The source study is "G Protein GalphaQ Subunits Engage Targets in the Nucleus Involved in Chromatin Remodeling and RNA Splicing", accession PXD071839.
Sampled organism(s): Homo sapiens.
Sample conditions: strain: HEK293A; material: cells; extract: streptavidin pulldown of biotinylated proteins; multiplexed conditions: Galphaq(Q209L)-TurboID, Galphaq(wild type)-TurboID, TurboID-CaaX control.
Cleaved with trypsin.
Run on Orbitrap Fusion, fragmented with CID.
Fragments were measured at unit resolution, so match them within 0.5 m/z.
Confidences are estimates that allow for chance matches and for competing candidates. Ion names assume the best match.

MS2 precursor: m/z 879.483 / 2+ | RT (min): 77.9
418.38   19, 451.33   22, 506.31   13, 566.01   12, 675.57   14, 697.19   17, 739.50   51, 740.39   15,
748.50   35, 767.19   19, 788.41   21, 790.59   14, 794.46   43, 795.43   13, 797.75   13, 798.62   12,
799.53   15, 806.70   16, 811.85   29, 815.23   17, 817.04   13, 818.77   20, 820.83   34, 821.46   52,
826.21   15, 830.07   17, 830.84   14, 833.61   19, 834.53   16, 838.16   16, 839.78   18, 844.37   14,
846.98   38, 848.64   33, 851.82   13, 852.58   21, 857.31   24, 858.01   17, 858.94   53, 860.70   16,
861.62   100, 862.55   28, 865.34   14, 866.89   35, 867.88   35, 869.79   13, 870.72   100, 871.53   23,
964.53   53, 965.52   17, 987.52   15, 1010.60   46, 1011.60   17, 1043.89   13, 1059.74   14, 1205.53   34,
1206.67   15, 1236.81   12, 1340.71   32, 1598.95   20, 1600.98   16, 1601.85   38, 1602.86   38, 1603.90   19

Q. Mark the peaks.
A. 451.33: y1; 794.46: y4; 1010.60: y6; 1340.71: y9; 418.38: b1; 748.50: b4; 964.53: b6; 1206.67: b8; 870.72: prec-H2O^2; 795.43: y4+i; 965.52: b6+i; 1011.60: y6+i

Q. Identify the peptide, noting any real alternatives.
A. (tmtpro)-LSQDTDNQTK(tmtpro) (prob. 95%)

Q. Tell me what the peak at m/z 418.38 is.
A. You are looking at b1 at m/z 418.38, which corresponds to the first residue (L), charge 1+.

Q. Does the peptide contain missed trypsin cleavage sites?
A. No missed cleavages.